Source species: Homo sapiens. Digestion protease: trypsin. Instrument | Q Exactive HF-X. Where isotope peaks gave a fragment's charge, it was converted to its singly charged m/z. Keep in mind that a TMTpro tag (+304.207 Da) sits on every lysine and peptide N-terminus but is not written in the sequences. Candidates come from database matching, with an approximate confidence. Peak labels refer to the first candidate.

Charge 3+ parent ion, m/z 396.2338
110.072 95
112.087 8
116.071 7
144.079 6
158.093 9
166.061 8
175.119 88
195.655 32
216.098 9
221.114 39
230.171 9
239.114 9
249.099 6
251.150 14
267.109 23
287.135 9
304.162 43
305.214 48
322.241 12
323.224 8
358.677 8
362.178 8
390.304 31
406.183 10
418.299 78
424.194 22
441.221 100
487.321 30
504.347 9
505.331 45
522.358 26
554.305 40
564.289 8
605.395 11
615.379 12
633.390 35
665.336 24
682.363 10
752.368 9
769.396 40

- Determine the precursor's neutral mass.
  (m/z − 1.00728) × 3 = 1185.680 Da.

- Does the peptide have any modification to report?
  No modification to report.

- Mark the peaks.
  [(175.119, "y1 +R"), (304.162, "y2 +E"), (441.221, "y3 +H"), (221.114, "y3(2+)"), (554.305, "y4 +I"), (682.363, "y5 +Q"), (769.396, "y6 +S"), (418.299, "b1 +I"), (505.331, "b2 +S"), (633.390, "b3 +Q"), (158.093, "y1-17"), (287.135, "y2-17"), (424.194, "y3-17"), (665.336, "y5-17"), (752.368, "y6-17"), (487.321, "b2-18"), (615.379, "b3-18"), (390.304, "a1"), (605.395, "a3"), (216.098, "int(SQ)"), (239.114, "int(HE-28)"), (249.099, "int(HE-18)"), (251.150, "int(IH)"), (267.109, "int(HE)"), (110.072, "imm(H)"), (112.087, "imm(R-17)"), (305.214, "intact tag")]

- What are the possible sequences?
  ISQIHER (prob. 99%)

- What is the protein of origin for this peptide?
  Phosphoglucomutase-like protein 5 (PGM5, Q15124), residues 551 to 557.

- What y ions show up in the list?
  y1, y2, y3, y4, y5 and y6.

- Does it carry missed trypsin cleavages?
  There are none.

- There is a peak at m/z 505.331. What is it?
  The ion at m/z 505.331 is b2, corresponding to the first 2 residues (IS), charge 1+.